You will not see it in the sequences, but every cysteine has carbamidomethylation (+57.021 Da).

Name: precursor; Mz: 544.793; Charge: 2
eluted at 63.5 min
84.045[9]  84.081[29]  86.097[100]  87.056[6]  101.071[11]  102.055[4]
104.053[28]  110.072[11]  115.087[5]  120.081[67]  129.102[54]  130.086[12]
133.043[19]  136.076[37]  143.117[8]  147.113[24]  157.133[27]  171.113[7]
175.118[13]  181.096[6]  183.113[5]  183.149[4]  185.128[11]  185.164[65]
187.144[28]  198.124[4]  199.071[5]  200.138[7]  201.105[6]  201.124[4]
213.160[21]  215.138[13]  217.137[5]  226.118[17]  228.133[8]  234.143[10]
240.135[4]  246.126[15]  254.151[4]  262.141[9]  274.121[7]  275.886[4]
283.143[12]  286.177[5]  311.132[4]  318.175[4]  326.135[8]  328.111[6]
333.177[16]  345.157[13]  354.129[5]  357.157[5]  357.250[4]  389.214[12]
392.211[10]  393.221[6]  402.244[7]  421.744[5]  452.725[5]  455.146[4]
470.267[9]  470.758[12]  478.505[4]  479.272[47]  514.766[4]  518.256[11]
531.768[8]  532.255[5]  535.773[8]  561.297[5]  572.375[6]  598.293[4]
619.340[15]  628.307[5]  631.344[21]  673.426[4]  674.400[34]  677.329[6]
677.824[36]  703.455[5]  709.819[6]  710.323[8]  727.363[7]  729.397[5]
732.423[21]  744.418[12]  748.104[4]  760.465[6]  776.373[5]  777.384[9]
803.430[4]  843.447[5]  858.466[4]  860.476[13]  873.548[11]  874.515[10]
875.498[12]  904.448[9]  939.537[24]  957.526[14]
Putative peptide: ALCLIEANGK
Conf.: fairly high, 95%
Modifications: only the fixed ones
Bonds covered: 7 of 9
Organism: Bacillus atrophaeus
Fragment matches:
| m/z | ion |
|---|---|
| 147.113 | y1+ |
| 318.175 | y3+ |
| 389.214 | y4+ |
| 518.256 | y5+ |
| 631.344 | y6+ |
| 744.418 | y7+ |
| 904.448 | y8+ |
| 452.725 | y8++ |
| 185.128 | b2+ |
| 345.157 | b3+ |
| 129.102 | y1-H2O+ |
| 130.086 | y1-NH3+ |
| 157.133 | a2+ |
| 535.773 | parent-H2O++ |
| 84.045 | imm E-H2O |
| 84.081 | imm K-NH3 |
| 86.097 | imm L/I |
| 87.056 | imm N |
| 102.055 | imm E |
| 133.043 | imm C(cam) |
Likely co-fragmented peptide: MPQINISASK (2+, m/z 544.79): y2+ 234.143, b3+ 357.157, y4+ 392.211, y6+ 619.340, y7+ 732.423, y8+ 860.476, y9+ 957.526

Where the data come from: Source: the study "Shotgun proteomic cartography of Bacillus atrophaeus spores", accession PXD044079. The sample was sourced from Bacillus atrophaeus ATCC 9372. Sample conditions: strain: ATCC 9372; material: spores; extract: SDS-PAGE single band, trypsin digest. The protease used was trypsin. Spectrometer: Q Exactive HF.